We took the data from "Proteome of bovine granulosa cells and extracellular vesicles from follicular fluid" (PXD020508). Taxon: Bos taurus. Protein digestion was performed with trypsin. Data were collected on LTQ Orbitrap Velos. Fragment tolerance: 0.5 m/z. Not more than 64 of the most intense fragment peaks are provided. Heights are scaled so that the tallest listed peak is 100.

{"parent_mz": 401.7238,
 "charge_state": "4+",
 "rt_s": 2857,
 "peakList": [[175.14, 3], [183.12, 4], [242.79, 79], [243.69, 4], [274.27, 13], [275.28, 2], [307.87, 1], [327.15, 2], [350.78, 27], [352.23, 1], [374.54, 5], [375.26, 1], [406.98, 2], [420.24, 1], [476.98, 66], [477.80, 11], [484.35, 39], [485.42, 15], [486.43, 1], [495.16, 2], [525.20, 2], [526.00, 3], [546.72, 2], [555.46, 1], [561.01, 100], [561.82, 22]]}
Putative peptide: C(pam)KVHNEGLPAPIVR (fair, 65%)
Labelled peaks: y1 (175.14) | y4++ (242.79) | y2 (274.27) | b9+++ (350.78) | y4 (484.35) | y4 13C (485.42) | b10++ (561.01)